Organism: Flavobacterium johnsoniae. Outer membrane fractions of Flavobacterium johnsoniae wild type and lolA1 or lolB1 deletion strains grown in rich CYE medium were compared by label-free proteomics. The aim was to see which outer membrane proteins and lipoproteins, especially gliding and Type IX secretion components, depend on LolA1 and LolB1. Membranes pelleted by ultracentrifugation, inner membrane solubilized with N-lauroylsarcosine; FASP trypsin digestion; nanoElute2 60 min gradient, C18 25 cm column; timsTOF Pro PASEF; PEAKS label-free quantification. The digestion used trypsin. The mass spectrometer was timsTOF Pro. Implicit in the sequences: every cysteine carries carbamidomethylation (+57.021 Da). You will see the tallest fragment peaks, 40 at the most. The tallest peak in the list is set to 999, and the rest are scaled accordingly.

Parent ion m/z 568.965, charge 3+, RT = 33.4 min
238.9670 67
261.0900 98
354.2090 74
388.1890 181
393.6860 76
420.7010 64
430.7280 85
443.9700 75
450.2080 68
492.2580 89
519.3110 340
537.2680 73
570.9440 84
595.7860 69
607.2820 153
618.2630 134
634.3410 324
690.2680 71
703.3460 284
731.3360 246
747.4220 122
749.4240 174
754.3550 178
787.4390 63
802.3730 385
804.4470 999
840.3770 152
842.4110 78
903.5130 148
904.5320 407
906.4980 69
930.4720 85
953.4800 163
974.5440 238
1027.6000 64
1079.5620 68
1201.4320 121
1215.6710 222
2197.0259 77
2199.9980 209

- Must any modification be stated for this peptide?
  The answer is no.

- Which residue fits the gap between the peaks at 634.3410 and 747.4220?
  Observed 113.0810, residue mass 113.0841, matched to leucine or isoleucine (L/I).

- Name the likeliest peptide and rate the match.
  MEKDNIAVGLDIGTTK (prob. 99%)

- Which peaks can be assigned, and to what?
  - y5, 519.3110
- y6, 634.3410
- y7, 747.4220
- y8, 804.4470
- y9, 903.5130
- y10, 974.5440
- b2, 261.0900
- b5, 618.2630
- b6, 731.3360
- b7, 802.3730
- a6, 703.3460

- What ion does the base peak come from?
  m/z 804.4470: y8, the last 8 residues (GLDIGTTK), charge 1+.

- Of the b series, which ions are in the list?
  b2, b5, b6 and b7.

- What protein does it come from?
  Cell division protein FtsA (ftsA, A0A1M5FU04), residues 1 to 16.

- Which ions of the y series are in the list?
  y5, y6, y7, y8, y9 and y10.